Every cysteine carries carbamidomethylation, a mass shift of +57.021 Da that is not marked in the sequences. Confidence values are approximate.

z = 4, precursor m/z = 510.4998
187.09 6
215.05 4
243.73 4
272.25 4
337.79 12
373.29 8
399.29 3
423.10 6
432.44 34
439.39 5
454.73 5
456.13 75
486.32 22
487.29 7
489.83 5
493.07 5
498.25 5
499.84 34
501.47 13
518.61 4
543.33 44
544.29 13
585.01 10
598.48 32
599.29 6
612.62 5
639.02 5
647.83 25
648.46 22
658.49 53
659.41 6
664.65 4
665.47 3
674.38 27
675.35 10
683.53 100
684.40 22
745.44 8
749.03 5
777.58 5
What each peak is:
mz,ion
486.32,y5
243.73,y5²⁺
543.33,y6
272.25,y6²⁺
674.38,y7
337.79,y7²⁺
745.44,y8
423.10,y9²⁺
598.48,b10²⁺
647.83,b11²⁺
432.44,b11³⁺
683.53,b12²⁺
456.13,b12³⁺
749.03,b13²⁺
499.84,b13³⁺
777.58,b14²⁺
373.29,b3-H2O or y8²⁺
675.35,y7 isotope
Hits:
1. RHPNGFEIEDVAMGPANGK [probable, 90%]
Mods: none
Elemental formula: C87H135N27O28S
Monoisotopic mass: 2037.9691 Da
Organism: Chlamydomonas reinhardtii
Residues whose order the peaks leave open: R1-D10, P15-K19

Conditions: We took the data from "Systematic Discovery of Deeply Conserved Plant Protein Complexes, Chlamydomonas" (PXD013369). The sample was obtained from Chlamydomonas reinhardtii. Recorded for this sample: run type: fraction series; strain: UTEX 2337 (cell wall-less); material: whole cells; extract: nuclear extract (CelLytic PN kit); method: size exclusion fractionation (BioSep-SEC-s4000), Orbitrap Fusion; fraction: 27. The protease here was trypsin. Fragment m/z values are accurate only to about 0.5.